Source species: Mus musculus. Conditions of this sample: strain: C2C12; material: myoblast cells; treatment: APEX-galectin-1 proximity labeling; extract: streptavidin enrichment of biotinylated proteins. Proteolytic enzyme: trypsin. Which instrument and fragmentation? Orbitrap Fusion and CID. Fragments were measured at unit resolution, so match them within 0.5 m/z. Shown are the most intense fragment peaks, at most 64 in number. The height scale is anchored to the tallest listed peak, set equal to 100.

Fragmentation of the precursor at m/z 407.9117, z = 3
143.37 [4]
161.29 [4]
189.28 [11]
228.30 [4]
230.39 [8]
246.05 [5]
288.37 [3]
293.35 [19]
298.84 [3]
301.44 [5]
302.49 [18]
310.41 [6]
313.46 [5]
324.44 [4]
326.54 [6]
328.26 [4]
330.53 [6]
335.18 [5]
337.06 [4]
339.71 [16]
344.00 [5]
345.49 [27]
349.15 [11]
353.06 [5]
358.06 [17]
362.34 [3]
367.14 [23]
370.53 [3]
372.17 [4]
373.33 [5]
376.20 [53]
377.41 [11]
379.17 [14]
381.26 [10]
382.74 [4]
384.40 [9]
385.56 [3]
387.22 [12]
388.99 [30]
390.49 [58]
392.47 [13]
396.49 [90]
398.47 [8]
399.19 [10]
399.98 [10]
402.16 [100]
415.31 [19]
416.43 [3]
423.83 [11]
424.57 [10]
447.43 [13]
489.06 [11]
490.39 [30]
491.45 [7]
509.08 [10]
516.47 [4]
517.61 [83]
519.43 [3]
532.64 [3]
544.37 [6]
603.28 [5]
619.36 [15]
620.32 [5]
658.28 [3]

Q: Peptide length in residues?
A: 7 residues long.

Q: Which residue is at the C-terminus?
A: Lysine (K)

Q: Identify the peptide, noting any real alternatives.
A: STGK(tmt)ENK(tmt)
Confidence: 0.95

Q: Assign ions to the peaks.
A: b3 246.05; b4-H2O++ 293.35; b4++ 302.49; y5+++ 345.49; b5++ 367.14; y1 376.20; y6+++ 379.17; precursor-H2O+++ 402.16; b6++ 423.83; y4++ 489.06; y2 490.39; y2 isotope 491.45; y5++ 517.61; b4 603.28; y3 619.36; y3 isotope 620.32

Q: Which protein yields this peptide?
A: Heat shock cognate 71 kDa protein (Hspa8, P63017), residues 494 to 500 (not unique: other genes encoding it, 2).